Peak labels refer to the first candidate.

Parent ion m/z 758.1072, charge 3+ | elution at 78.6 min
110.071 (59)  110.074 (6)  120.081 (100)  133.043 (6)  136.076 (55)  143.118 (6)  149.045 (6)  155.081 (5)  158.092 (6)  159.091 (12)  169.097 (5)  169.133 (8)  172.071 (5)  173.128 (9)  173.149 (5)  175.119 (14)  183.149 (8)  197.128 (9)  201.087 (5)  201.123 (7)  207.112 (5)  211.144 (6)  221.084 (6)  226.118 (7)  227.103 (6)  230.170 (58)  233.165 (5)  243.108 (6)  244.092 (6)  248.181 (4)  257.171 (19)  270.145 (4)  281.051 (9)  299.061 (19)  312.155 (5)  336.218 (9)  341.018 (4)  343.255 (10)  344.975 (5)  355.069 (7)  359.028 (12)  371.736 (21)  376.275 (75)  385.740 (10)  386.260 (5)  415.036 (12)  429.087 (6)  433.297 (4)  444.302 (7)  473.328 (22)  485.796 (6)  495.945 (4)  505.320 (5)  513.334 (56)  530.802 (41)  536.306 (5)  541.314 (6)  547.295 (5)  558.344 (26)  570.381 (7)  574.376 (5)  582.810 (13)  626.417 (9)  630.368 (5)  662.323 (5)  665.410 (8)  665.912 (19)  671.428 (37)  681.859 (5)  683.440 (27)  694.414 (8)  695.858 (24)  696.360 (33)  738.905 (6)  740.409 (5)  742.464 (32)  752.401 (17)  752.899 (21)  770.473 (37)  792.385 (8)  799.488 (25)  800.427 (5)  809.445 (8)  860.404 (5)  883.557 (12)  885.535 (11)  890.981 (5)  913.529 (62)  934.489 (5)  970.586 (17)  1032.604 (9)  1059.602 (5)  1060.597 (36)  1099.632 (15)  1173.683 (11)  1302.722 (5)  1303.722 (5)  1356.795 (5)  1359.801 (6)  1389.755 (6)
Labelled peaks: 376.275 is y1 | 513.334 is y2 | 257.171 is y2++ | 626.417 is y3 | 683.440 is y4 | 770.473 is y5 | 385.740 is y5++ | 883.557 is y6 | 970.586 is y7 | 485.796 is y7++ | 1099.632 is y8 | 444.302 is b2 | 558.344 is b3 | 671.428 is b4 | 742.464 is b5 | 799.488 is b6 | 913.529 is b7 | 1060.597 is b8 | 1173.683 is b9 | 1302.722 is b10 | 1389.755 is b11 | 541.314 is b3-NH3 | 885.535 is a7 | 1032.604 is a8 | 172.071 is int. GN | 173.128 is int. SL-CO | 201.123 is int. SL | 243.108 is int. AGN | 110.071 is imm H | 120.081 is imm F | 230.170 is whole tag | 1303.722 is b10 iso1
Top hit: [+229.1629]-TLNLAGNFLESLSGLHK[+229.1629]
Confidence in the match: 99%
Elemental formula: C97[13C]8H172N24[15N]2O29
Calculated mass: 2271.2993 Da
Mass error: +0.2 ppm
Explained intensity: 55%
Backbone bonds with an ion: 15 of 16
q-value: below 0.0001
Protein: Nischarin (Nisch, Q80TM9)
Location: 361-377

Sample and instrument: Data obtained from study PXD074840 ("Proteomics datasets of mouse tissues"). Biological source: Mus musculus. Recorded for this sample: strain: C57BL/6N; sex: male and female mixed in TMT set. Protease used: trypsin. Tandem mass spectra were obtained on Orbitrap Exploris 240 by means of HCD fragmentation.